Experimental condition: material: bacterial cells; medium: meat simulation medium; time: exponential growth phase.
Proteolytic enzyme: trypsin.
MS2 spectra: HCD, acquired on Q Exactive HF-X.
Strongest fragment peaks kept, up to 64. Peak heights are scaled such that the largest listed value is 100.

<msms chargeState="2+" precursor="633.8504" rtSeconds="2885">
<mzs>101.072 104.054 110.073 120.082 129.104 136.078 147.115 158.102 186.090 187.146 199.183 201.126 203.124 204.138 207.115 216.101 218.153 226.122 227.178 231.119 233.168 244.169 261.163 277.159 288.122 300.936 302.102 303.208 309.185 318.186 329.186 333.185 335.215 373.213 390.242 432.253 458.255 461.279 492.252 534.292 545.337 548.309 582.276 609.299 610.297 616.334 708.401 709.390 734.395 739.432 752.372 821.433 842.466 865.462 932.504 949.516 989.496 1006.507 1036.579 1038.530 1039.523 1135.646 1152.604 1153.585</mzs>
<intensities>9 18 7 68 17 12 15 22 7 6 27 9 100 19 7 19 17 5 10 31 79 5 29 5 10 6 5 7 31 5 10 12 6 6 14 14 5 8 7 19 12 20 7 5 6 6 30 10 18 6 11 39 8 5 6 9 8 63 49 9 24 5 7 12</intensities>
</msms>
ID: MVSQLYIVDAK
Conf.: 0.99
Molecular formula: C57H95N13O17S; Precursor mass error: +13.6 ppm; Matched intensity: 34%; Cleavages seen: 7 of 10; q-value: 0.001; Measured neutral mass: 1265.686 Da
Ions assigned: y1 at 147.115 | y2 at 218.153 | y4 at 432.253 | y5 at 545.337 | y6 at 708.401 | y9 at 1036.579 | y10 at 1135.646 | b2 at 231.119 | y1-H2O at 129.104 | y2-NH3 at 201.126 | a2 at 203.124 | internal SQL at 329.186 | internal LYI at 390.242 | internal SQLY at 492.252 | imm(Q) at 101.072 | imm(M) at 104.054 | imm(Y) at 136.078